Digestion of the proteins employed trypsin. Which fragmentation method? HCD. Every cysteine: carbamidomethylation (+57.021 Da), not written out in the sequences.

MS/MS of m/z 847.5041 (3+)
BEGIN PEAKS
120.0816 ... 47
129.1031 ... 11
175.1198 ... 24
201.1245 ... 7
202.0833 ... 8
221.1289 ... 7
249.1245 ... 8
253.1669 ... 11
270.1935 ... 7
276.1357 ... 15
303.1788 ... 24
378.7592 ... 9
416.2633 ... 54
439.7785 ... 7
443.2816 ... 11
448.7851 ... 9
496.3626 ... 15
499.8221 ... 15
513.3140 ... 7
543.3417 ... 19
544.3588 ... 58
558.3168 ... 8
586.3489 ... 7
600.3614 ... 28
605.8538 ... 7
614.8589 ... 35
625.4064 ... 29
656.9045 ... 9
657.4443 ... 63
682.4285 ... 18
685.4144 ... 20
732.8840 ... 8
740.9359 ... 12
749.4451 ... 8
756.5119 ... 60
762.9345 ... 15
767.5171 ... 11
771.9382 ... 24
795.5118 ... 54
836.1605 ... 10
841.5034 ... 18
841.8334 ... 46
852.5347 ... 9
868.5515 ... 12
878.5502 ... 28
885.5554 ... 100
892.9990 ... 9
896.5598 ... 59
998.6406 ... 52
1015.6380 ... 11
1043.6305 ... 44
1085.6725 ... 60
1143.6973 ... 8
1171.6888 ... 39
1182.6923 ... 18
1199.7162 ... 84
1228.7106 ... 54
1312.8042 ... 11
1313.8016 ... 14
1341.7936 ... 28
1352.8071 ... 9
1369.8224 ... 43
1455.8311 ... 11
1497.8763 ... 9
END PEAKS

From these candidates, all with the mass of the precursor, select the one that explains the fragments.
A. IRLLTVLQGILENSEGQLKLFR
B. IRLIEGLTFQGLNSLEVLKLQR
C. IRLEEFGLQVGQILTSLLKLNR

B: IRLIEGLTFQGLNSLEVLKLQR.

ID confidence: 99%
Ion assignments: y1 = 175.1198, y2 = 303.1788, y3 = 416.2633, y4 = 544.3588, y5 = 657.4443, y6 = 756.5119, y6²⁺ = 378.7592, y7 = 885.5554, y7²⁺ = 443.2816, y8 = 998.6406, y8²⁺ = 499.8221, y9 = 1085.6725, y9²⁺ = 543.3417, y10 = 1199.7162, y10²⁺ = 600.3614, y11 = 1312.8042, y11²⁺ = 656.9045, y12 = 1369.8224, y12²⁺ = 685.4144, y13 = 1497.8763, y13²⁺ = 749.4451, b2 = 270.1935, b4 = 496.3626, b5 = 625.4064, b6 = 682.4285, b7 = 795.5118, b8 = 896.5598, b8²⁺ = 448.7851, b9 = 1043.6305, b10 = 1171.6888, b10²⁺ = 586.3489, b11 = 1228.7106, b11²⁺ = 614.8589, b12 = 1341.7936, b13 = 1455.8311, b14²⁺ = 771.9382, b16²⁺ = 892.9990, y10-NH3 = 1182.6923, y12-NH3 = 1352.8071, y13-NH3²⁺ = 740.9359, b2-NH3 = 253.1669, b8-H2O = 878.5502, b8-H2O²⁺ = 439.7785, b9-H2O²⁺ = 513.3140, b11-H2O²⁺ = 605.8538, b14-H2O²⁺ = 762.9345, a7 = 767.5171, a9 = 1015.6380, a10 = 1143.6973, a12 = 1313.8016, prec-H2O³⁺ = 841.5034, prec-NH3³⁺ = 841.8334, internal-SL = 201.1245, internal-NS = 202.0833, internal-TF-CO = 221.1289, internal-TF = 249.1245, internal-FQ = 276.1357, imm(F) = 120.0816